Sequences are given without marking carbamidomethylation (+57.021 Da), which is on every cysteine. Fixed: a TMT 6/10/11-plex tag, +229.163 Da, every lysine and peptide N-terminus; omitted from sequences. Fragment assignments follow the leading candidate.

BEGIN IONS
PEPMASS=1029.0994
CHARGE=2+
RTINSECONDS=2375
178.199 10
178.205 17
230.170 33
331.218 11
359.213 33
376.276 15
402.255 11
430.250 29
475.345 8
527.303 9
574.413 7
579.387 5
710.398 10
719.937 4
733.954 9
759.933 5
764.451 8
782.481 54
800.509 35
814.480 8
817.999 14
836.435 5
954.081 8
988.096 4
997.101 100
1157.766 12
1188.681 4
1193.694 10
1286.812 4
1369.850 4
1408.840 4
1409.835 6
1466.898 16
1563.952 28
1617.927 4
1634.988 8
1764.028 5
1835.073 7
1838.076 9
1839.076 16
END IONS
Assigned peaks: y1 376.28 | y2 475.35 | y3 574.41 | y5 800.51 | y6 1157.77 | y6++ 579.39 | y7 1286.81 | y10++ 814.48 | b1 359.21 | b2 430.25 | b3 527.30 | y8-CH4SO 1369.85 | y9-CH4SO 1466.90 | y10-CH4SO 1563.95 | y10-CH4SO++ 782.48 | y11-CH4SO 1634.99 | b6-CH4SO 836.44 | b7-CH4SO 1193.69 | b11-CH4SO 1617.93 | a1 331.22 | a2 402.26 | precursor-CH4SO++ 997.10 | cleaved tag 230.17
Assignment: EAPPM(+15.99)EKPEVVK (secure, 99%)
Modifications: oxidation on M5
Formula: C84[13C]12H160N17[15N]3O26S
Calculated monoisotopic mass: 2056.1847 Da
Error: -0.2 ppm
Explained intensity: 76%
Source protein: Small ribosomal subunit protein uS19 (Rps15, P62843)
Location: 66-77
Residues the ladder does not order: P4-M5, P8-E9

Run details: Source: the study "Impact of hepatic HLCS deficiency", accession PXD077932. Species: Mus musculus. Conditions of this sample: run type: fraction series; material: liver; genotype: Hlcs floxed; time: 24 h fasted; tmt mix: eGFP-injected control and iCre-injected Hlcs liver knockout; fraction: 13. Enzyme used for proteolysis: trypsin. Tandem mass spectra were obtained on Orbitrap Fusion Lumos by means of HCD fragmentation.